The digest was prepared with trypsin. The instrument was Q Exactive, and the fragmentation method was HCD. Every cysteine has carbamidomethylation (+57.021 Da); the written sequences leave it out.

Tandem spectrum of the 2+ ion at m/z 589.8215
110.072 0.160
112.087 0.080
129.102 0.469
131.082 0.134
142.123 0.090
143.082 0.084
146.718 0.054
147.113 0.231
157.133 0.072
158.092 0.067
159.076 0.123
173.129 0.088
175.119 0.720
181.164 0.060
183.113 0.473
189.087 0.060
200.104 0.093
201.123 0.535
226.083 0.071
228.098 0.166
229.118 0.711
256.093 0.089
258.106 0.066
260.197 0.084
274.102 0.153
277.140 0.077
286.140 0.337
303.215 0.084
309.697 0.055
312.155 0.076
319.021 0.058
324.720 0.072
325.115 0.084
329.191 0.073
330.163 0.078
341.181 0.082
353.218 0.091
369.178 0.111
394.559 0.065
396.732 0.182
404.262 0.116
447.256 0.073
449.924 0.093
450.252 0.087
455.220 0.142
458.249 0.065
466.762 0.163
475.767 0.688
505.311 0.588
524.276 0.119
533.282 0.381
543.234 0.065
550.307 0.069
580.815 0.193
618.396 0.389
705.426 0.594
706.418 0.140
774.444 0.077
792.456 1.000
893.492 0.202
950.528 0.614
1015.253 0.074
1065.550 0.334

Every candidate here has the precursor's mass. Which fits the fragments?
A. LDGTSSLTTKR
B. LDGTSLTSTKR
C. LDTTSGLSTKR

The answer is LDGTSSLTTKR, option A. Matched b and y fragment ions: 18 for A, 15 for B and 9 for C.

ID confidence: high, 99%
Fragment ions: R-NH3 immonium = 112.087; int. GT-CO = 131.082; y1-NH3 = 158.092; int. GT = 159.076; y1 = 175.119; int. TS = 189.087; a2 = 201.123; b2 = 229.118; int. DGT-H2O = 256.093; int. DGT = 274.102; b3 = 286.140; y2 = 303.215; y5 2+ = 309.697; y6 2+ = 353.218; b4-H2O = 369.178; y7 2+ = 396.732; y3 = 404.262; y8 2+ = 447.256; y9-H2O 2+ = 466.762; y9 2+ = 475.767; y4 = 505.311; y10-H2O 2+ = 524.276; y10 2+ = 533.282; b6-H2O = 543.234; precursor-H2O 2+ = 580.815; y5 = 618.396; y6 = 705.426; y7-H2O = 774.444; y7 = 792.456; y8 = 893.492; y9 = 950.528; y10 = 1065.550